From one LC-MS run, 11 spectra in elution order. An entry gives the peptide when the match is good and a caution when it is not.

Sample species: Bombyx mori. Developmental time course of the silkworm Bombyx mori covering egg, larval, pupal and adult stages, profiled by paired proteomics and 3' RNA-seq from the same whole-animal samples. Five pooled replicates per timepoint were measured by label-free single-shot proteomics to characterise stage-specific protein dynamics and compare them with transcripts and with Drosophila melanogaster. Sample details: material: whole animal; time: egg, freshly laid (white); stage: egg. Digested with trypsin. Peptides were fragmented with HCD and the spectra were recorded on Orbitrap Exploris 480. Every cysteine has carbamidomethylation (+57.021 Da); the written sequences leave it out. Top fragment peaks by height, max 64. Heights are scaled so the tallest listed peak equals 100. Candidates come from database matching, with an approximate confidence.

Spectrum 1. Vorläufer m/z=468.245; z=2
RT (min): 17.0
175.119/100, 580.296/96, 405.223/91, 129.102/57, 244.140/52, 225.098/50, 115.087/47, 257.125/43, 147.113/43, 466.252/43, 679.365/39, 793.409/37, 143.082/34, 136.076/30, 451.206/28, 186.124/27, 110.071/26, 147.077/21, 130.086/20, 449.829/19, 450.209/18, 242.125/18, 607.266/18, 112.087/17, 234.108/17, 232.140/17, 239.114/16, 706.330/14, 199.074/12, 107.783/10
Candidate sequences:
1. AANVNGPHR, probability 90%
Ions assigned: 110.071 [imm. H]; 112.087 [imm. R-NH3]; 115.087 [a2]; 143.082 [b2]; 175.119 [y1]; 239.114 [b3-H2O]; 257.125 [b3]; 466.252 [y4]; 580.296 [y5]; 679.365 [y6]; 793.409 [y7]

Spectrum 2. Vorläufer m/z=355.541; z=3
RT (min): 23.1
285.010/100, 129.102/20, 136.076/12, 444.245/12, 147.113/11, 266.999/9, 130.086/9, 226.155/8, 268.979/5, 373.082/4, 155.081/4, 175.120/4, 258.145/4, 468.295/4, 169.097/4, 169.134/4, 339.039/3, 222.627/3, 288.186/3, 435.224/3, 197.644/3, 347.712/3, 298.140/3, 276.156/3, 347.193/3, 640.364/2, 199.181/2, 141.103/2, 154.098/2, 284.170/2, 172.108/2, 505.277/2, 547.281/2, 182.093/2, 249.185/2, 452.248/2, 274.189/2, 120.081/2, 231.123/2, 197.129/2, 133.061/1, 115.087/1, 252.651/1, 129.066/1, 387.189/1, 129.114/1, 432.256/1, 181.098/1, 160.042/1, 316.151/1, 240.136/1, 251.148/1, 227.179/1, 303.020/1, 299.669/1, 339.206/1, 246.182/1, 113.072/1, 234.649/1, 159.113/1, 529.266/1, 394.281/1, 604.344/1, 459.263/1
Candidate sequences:
1. QAPKPVPAEK, probability 90%
Ions assigned: 129.102 [y1-H2O]; 130.086 [y1-NH3]; 147.113 [y1]; 172.108 [a2]; 182.093 [b2-H2O]; 222.627 [y4++]; 252.651 [b5-H2O++]; 258.145 [y2-H2O]; 276.156 [y2]; 347.193 [y3]; 444.245 [y4]; 505.277 [b5-NH3]; 604.344 [b6-NH3]; 640.364 [y6]

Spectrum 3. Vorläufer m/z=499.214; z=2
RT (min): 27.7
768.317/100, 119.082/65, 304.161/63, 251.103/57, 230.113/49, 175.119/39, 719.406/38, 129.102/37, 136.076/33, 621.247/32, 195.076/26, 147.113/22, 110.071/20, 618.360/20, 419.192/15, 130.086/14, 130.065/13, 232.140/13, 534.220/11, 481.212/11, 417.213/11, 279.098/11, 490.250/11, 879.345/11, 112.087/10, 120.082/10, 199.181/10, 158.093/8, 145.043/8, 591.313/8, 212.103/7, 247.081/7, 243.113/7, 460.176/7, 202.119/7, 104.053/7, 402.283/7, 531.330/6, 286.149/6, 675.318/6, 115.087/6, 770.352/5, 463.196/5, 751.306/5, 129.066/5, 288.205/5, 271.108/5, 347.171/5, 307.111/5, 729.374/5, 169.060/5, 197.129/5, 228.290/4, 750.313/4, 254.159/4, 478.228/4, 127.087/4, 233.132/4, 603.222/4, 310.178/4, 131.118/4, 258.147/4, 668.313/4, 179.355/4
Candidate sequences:
1. TQFSDDER, probability 98%
Ions assigned: 112.087 [imm. R-NH3]; 120.082 [imm. F]; 158.093 [y1-NH3]; 175.119 [y1]; 202.119 [a2]; 212.103 [b2-H2O]; 230.113 [b2]; 286.149 [y2-H2O]; 304.161 [y2]; 419.192 [y3]; 534.220 [y4]; 621.247 [y5]; 750.313 [y6-H2O]; 768.317 [y6]; 879.345 [y7-NH3]

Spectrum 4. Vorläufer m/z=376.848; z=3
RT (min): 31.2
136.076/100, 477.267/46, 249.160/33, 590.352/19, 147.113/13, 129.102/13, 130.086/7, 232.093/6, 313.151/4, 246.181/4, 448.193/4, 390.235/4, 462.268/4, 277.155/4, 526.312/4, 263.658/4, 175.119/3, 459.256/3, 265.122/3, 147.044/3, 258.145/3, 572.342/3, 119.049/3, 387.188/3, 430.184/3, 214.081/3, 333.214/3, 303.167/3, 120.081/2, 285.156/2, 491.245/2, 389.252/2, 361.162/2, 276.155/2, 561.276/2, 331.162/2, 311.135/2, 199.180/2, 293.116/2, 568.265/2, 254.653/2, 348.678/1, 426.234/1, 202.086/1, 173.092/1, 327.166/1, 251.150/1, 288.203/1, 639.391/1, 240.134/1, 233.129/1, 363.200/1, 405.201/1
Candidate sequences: none found

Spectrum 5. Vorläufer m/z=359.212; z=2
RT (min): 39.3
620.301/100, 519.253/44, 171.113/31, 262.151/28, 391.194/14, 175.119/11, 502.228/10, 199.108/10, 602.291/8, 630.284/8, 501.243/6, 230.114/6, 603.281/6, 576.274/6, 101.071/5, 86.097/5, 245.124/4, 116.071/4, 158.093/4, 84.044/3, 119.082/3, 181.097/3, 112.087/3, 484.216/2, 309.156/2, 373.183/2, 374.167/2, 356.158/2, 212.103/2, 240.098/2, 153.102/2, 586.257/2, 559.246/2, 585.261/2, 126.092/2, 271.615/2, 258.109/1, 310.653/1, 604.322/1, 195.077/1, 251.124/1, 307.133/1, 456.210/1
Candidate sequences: no confident match

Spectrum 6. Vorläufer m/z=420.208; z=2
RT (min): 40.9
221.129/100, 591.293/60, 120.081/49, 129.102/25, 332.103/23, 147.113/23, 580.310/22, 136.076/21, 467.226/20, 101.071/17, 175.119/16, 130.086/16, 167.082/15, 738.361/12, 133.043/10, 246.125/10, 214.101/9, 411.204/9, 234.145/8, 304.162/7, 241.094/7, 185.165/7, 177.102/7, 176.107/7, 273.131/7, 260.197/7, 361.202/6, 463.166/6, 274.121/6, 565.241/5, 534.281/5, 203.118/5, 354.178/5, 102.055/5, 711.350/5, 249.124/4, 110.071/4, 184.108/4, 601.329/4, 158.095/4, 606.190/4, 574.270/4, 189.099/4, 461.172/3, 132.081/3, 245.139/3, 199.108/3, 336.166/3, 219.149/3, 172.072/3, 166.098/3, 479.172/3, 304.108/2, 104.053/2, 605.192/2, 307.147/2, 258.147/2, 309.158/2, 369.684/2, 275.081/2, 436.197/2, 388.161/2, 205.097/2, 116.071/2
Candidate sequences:
1. TFGNCLK, probability 75%
Ions assigned: 120.081 [imm. F]; 129.102 [y1-H2O]; 130.086 [y1-NH3]; 133.043 [imm. C(cam)]; 147.113 [y1]; 172.072 [internal GN]; 177.102 [internal FG-CO]; 205.097 [internal FG]; 221.129 [a2]; 246.125 [internal CL-CO]; 249.124 [b2]; 260.197 [y2]; 274.121 [internal CL]; 275.081 [internal NC]; 332.103 [internal GNC]; 369.684 [y6++]; 411.204 [p-H2O++]; 479.172 [internal FGNC]; 574.270 [y5-NH3]; 591.293 [y5]; 738.361 [y6]

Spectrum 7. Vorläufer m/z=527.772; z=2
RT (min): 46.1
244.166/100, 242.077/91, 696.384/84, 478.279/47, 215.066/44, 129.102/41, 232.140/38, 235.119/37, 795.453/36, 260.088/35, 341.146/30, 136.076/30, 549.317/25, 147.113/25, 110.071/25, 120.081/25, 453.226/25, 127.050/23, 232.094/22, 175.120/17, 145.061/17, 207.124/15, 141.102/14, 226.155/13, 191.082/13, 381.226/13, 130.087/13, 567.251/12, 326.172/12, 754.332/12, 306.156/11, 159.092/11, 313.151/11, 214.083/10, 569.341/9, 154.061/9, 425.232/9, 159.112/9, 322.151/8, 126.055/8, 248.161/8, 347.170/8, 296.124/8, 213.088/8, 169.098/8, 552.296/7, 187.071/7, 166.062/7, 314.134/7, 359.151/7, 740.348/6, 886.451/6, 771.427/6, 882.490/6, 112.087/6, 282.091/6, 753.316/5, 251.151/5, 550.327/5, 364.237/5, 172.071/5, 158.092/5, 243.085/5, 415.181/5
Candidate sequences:
1. APDTTPLDPK, probability 75%
Ions assigned: 129.102 [y1-H2O]; 130.087 [y1-NH3]; 141.102 [a2]; 147.113 [y1]; 169.098 [b2]; 226.155 [y2-H2O]; 244.166 [y2]; 771.427 [y7]; 886.451 [y8]

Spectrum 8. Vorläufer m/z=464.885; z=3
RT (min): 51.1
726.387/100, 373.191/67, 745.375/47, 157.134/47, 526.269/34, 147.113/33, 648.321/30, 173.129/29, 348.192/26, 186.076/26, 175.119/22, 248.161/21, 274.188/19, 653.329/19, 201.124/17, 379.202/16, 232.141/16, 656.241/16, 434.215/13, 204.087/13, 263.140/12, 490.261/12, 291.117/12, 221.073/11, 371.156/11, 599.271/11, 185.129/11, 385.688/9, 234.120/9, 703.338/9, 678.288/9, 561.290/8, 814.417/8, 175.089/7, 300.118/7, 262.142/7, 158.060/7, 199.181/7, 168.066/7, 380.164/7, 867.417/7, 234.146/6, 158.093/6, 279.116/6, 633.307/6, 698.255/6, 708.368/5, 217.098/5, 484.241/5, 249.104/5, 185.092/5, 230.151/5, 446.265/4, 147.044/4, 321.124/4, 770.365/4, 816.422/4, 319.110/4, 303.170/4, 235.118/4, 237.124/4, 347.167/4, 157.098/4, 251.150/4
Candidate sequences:
1. NFYTPHEDIEK, probability 55%
Ions assigned: 147.113 [y1]; 234.120 [a2]; 385.688 [y6++]; 434.215 [y7++]; 633.307 [y5]; 770.365 [y6]; 867.417 [y7]

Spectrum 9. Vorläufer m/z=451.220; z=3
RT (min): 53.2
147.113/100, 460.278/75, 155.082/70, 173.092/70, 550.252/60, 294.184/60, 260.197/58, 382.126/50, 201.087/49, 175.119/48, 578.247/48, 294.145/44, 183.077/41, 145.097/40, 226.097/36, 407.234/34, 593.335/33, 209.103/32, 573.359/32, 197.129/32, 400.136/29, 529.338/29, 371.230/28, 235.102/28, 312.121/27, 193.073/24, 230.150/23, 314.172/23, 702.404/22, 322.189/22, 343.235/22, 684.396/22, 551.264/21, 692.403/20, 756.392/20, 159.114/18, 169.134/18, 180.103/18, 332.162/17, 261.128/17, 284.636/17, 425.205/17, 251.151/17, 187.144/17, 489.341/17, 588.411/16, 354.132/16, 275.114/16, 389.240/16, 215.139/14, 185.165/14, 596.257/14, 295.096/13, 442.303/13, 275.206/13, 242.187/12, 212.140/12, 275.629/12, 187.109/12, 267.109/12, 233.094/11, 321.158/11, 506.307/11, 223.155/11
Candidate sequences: unassigned

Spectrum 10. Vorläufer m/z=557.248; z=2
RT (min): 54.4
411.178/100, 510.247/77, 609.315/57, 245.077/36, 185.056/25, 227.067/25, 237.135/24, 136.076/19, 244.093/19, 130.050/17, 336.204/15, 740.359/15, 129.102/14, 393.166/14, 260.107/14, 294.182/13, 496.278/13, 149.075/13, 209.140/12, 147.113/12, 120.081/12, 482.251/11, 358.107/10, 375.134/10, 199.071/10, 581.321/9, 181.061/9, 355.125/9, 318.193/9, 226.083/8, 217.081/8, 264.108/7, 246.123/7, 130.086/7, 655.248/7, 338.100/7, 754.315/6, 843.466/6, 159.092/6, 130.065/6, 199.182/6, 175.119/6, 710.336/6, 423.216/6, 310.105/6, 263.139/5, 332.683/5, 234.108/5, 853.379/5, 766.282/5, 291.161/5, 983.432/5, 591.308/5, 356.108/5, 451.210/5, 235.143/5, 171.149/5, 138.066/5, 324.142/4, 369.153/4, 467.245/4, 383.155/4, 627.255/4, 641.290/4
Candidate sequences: no reliable match

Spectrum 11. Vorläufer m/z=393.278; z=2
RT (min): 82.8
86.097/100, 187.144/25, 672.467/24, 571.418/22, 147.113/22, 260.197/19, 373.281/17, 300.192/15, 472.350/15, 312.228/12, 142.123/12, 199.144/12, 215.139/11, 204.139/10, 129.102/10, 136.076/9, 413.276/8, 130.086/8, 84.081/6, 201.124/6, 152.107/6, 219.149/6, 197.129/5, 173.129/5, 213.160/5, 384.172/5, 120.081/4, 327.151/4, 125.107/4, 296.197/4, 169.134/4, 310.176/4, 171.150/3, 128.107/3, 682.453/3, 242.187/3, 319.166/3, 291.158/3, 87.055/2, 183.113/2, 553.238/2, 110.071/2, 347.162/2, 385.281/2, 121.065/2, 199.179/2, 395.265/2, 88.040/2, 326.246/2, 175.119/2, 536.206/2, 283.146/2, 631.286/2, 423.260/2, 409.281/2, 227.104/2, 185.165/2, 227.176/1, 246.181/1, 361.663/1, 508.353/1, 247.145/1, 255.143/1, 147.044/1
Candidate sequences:
1. LTVVLLK, probability 95%
Ions assigned: 84.081 [imm. K-NH3]; 86.097 [imm. L/I]; 129.102 [y1-H2O]; 130.086 [y1-NH3]; 147.113 [y1]; 171.150 [internal VV-CO]; 173.129 [internal TV-CO]; 183.113 [internal TV-H2O]; 185.165 [internal VL-CO]; 187.144 [a2]; 197.129 [b2-H2O]; 199.144 [internal VV]; 199.179 [internal LL-CO]; 201.124 [internal TV]; 213.160 [internal VL]; 215.139 [b2]; 227.176 [internal LL]; 242.187 [y2-H2O]; 260.197 [y2]; 296.197 [b3-H2O]; 300.192 [internal TVV]; 312.228 [internal VVL]; 326.246 [internal VLL]; 373.281 [y3]; 385.281 [a4]; 395.265 [b4-H2O]; 413.276 [b4]; 472.350 [y4]; 508.353 [b5-H2O]; 571.418 [y5]; 672.467 [y6]